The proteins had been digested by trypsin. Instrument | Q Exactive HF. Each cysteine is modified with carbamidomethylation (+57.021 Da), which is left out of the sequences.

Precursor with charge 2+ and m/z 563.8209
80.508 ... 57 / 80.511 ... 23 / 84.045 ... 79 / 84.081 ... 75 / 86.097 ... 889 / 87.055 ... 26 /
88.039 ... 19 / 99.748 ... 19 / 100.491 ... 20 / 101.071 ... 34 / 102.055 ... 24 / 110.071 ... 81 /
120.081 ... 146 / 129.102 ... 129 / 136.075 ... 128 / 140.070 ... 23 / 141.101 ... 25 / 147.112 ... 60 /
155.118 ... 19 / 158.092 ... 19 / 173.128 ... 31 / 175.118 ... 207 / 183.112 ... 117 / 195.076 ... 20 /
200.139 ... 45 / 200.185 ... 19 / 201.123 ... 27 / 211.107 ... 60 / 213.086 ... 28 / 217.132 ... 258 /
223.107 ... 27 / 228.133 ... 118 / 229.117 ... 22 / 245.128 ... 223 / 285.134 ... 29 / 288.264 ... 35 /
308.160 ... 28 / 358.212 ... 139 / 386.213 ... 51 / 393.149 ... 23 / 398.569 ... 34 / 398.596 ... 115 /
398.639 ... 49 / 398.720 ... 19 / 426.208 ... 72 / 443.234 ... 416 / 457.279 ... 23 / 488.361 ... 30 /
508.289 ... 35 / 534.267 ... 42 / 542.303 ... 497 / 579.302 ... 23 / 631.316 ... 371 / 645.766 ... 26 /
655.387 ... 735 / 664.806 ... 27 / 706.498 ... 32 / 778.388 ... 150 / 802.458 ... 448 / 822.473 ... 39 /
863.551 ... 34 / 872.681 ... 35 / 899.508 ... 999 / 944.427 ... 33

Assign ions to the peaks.
- 899.51: y8
- 86.10: Imm-L/I
- 655.39: y6
- 542.30: y5
- 802.46: y7
- 443.23: y4
- 217.13: int(PF-CO)
- 245.13: int(PF)
- 175.12: y1
- 120.08: Imm-F
- 358.21: int(PFL)
- 228.13: b2
- 426.21: y4-NH3
- 211.11: b2-NH3
- 386.21: y3
- 200.14: a2
- 308.16: b3-NH3
- 87.06: Imm-N
- 457.28: int(PFLV)
- 158.09: y1-NH3

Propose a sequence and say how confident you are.
1. INPFLVGPNR (99%)

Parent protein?
Heterogeneous nuclear ribonucleoprotein l (Hnrnp l), putative (A0A3Q0KBW8), residues 104 to 113.

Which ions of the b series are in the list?
b2.

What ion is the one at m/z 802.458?
The annotation at m/z 802.458 is y7, which stands for the last 7 residues (FLVGPNR), charge 1+.